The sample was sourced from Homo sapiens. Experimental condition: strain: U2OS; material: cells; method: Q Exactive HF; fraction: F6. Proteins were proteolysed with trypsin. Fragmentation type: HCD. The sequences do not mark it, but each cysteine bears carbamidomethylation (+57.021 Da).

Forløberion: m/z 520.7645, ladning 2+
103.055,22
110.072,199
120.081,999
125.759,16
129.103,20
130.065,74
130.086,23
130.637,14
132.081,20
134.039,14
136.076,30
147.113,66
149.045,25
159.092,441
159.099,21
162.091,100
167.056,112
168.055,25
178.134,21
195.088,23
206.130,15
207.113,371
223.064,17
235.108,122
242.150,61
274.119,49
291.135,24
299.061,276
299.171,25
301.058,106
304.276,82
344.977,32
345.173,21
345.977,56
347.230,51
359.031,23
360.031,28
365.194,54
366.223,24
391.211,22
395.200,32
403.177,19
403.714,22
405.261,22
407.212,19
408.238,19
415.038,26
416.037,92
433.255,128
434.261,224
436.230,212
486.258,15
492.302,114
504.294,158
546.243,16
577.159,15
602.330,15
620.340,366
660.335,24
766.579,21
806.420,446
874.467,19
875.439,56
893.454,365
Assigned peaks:
147.113 y1
347.230 y3
434.261 y4
620.340 y5
806.420 y6
403.714 y6++
893.454 y7
235.108 b2
129.103 y1-H2O
130.086 y1-NH3
602.330 y5-H2O
395.200 y6-NH3++
875.439 y7-H2O
403.177 b3-H2O
207.113 a2
274.119 int SW
120.081 immonium F
159.092 immonium W
Possible identities:
1. FSWWSSLK (very high, 99%)
Elemental formula: C52H69N11O12; Calculated monoisotopic mass: 1039.5127 Da; Protein: Zinc finger protein 775 (ZNF775, Q96BV0); Organism: Homo sapiens; Measured neutral mass: 1039.514 Da